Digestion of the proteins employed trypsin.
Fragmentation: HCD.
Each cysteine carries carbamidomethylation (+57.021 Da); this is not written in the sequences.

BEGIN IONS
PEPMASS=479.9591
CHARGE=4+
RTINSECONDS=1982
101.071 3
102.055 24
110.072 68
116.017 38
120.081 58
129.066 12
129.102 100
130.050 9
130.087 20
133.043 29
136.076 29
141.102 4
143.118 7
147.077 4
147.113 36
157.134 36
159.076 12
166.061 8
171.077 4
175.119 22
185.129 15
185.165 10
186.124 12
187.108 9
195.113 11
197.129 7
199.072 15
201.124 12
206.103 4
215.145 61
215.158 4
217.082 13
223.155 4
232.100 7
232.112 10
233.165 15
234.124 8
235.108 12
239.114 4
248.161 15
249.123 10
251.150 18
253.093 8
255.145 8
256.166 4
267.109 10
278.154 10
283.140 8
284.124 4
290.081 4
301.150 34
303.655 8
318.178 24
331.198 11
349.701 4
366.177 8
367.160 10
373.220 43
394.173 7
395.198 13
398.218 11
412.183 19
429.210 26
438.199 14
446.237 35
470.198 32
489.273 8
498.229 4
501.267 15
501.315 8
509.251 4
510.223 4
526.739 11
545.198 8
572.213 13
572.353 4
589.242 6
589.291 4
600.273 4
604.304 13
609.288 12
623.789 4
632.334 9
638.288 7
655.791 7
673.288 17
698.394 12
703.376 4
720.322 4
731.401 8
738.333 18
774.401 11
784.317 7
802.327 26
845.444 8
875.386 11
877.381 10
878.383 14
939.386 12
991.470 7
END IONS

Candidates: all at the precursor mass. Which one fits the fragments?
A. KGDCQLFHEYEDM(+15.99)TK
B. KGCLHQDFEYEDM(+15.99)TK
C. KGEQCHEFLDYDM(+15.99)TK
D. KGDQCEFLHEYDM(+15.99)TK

D, KGDQCEFLHEYDM(+15.99)TK. The b and y ions that match come to 8 for A, 6 for B, 6 for C and 14 for D.

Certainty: near certain
Peak annotations: 129.102 [y1-H2O], 110.072 [imm(H)], 120.081 [imm(F)], 147.113 [y1], 301.150 [b3], 470.198 [y7++], 133.043 [imm(C(cam))], 136.076 [imm(Y)], 429.210 [b4], 802.327 [y6], 102.055 [imm(E)], 130.087 [y1-NH3], 412.183 [b4-NH3], 738.333 [y6-CH4SO], 673.288 [y5], 248.161 [y2], 438.199 [y7-CH4SO++], 572.213 [b5-NH3], 395.198 [y3], 939.386 [y7], 186.124 [b2], 609.288 [y5-CH4SO], 526.739 [y8++], 875.386 [y7-CH4SO], 398.218 [int. FLH], 331.198 [y3-CH4SO], 545.198 [int. HEYD], 283.140 [b3-H2O], 784.317 [y6-H2O], 655.791 [y10-H2O++], 589.242 [b5], 510.223 [y4], 284.124 [b3-NH3], 600.273 [y9++], 206.103 [b4-H2O++], 101.071 [imm(Q)]